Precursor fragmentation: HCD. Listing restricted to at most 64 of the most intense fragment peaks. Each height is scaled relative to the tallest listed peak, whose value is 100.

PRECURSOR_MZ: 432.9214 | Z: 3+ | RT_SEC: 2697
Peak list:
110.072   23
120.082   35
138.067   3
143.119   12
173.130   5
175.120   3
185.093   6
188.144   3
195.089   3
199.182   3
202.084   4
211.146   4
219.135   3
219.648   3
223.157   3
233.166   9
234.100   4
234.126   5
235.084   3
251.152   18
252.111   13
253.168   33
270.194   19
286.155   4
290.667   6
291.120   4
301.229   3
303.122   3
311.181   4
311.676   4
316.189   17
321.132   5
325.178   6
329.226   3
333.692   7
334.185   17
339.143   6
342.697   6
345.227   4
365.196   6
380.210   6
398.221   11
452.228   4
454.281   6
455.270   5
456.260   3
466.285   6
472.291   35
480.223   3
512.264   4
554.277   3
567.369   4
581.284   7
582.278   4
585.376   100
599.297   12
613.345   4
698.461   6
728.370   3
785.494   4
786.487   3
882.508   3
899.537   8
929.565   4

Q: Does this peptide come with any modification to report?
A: No, none.

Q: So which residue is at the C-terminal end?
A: That is leucine or isoleucine (L/I).

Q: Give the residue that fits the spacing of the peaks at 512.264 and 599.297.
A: The match is serine (S): gap 87.033, residue mass 87.032.

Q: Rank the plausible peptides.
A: FLHNSILRPSL
ID confidence: 99%

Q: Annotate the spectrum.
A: 110.072 imm. H; 120.082 imm. F; 185.093 internal PS; 202.084 internal NS; 219.135 y2; 223.157 internal LH-CO; 233.166 a2; 251.152 internal LH; 252.111 internal HN; 270.194 internal LR; 316.189 y3; 321.132 internal HNS-H2O; 339.143 internal HNS; 365.196 internal LHN; 380.210 b3-H2O; 398.221 b3; 452.228 internal LHNS; 454.281 y4-H2O; 472.291 y4; 512.264 b4; 567.369 y5-H2O; 581.284 b5-H2O; 585.376 y5; 599.297 b5; 698.461 y6; 785.494 y7; 882.508 y8-NH3; 899.537 y8

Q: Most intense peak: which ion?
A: Peak m/z 585.376 -> y5: the last 5 residues (LRPSL), charge 1+.